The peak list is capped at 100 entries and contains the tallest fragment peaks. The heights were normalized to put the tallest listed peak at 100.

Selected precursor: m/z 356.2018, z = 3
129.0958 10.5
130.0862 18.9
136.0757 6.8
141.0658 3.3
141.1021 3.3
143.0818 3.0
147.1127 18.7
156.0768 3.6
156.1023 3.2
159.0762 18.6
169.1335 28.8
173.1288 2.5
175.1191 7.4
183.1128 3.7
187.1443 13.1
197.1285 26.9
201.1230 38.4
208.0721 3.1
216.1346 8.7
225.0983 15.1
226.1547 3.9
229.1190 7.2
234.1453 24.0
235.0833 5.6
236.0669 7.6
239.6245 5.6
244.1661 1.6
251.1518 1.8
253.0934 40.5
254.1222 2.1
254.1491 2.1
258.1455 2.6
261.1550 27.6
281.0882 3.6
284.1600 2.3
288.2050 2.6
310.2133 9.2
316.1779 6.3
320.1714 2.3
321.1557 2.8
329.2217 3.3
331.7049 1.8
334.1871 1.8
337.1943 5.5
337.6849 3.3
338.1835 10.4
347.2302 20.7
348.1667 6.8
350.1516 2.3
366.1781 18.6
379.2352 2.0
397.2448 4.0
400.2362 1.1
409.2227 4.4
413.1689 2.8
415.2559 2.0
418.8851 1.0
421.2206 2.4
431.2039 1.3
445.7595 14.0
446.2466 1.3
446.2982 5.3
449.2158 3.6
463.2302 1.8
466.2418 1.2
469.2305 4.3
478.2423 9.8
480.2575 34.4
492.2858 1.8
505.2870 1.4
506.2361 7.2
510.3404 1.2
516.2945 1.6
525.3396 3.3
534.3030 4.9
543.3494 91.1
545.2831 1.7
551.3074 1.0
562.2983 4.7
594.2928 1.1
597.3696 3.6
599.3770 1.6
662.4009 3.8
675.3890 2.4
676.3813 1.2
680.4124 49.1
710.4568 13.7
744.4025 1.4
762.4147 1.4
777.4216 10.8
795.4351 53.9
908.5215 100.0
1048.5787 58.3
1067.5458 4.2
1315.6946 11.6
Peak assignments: y1-NH3 = 130.0862 | b2-H2O = 141.0658 | y1 = 147.1127 | b2 = 159.0762 | int(PV-CO) = 169.1335 | int(LS-CO) = 173.1288 | int(LS-H2O) = 183.1128 | int(PV) = 197.1285 | int(LS) = 201.1230 | y2-H2O = 216.1346 | int(DH-CO) = 225.0983 | int(ID) = 229.1190 | y2 = 234.1453 | a3 = 244.1661 | int(DH) = 253.0934 | b3-H2O = 254.1491 | int(PVL) = 310.2133 | y3-H2O = 329.2217 | y6-H2O++ = 331.7049 | int(HPV) = 334.1871 | y9+++ = 337.1943 | y3 = 347.2302 | int(IDH) = 366.1781 | int(PVLS) = 397.2448 | y8-H2O++ = 445.7595 | y8-NH3++ = 446.2466 | y4 = 446.2982 | int(DHPV) = 449.2158 | int(IDHP) = 463.2302 | y9++ = 505.2870 | b5-H2O = 506.2361 | y5-H2O = 525.3396 | y5 = 543.3494 | y6-H2O = 662.4009 | y6 = 680.4124 | y7-H2O = 777.4216 | y7 = 795.4351 | y8 = 908.5215
Peptide: GTIDHPVLSK (0.99)
Mods: none | Formula: C47H79N13O15 | Monoisotopic mass: 1065.5819 Da | Mass error: +1.6 ppm | Matched intensity: 66% | Cleavages seen: 9 of 9 | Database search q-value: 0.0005

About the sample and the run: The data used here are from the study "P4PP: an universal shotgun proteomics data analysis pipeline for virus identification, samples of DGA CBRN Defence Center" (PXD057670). Conditions of this sample: strain: Vero; material: cell culture supernatant; extract: SP3 bead-based trypsin digest. Proteins were proteolysed with trypsin. Instrument: Q Exactive.